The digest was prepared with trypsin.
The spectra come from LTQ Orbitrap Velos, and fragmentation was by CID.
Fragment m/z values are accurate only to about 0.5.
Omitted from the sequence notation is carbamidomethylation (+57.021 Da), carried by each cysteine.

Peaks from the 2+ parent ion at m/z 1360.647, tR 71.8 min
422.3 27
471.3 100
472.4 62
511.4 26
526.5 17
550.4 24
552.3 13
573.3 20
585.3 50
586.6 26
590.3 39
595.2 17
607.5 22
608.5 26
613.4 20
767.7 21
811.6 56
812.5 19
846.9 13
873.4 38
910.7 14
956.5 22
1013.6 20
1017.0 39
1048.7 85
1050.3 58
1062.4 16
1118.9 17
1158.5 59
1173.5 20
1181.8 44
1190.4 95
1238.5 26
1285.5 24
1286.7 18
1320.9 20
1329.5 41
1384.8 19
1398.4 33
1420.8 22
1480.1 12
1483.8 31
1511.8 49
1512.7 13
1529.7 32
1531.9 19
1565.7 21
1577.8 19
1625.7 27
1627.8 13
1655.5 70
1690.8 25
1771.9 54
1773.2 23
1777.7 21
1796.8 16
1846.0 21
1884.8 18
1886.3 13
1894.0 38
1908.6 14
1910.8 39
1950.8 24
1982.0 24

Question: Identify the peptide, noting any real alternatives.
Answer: NLNPSVPNLCQM(+15.99)YCSDLLNPNLK (99%)

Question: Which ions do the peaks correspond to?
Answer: 471.3 = y4, 585.3 = y5, 811.6 = y7, 1013.6 = y9, 1483.8 = y12, 1771.9 = y14, 1884.8 = y15, 1048.7 = y17²⁺, 1190.4 = y20²⁺, 1384.8 = b12, 1982.0 = y16-NH3, 422.3 = b4-NH3, 607.5 = b6-H2O, 1529.7 = b13-H2O, 1690.8 = b14-NH3, 1777.7 = b15-NH3, 812.5 = y7 13C

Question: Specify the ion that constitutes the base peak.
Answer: At m/z 471.3: y4, corresponding to the last 4 residues (PNLK), charge 1+.

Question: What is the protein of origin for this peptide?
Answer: Sperm acrosome membrane-associated protein 3 (A0A8D0SHU0), residues 117 to 139; number of other genes with the same peptide: 4.

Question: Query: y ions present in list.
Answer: y4, y5, y7, y9, y12, y14, y15, y17 and y20.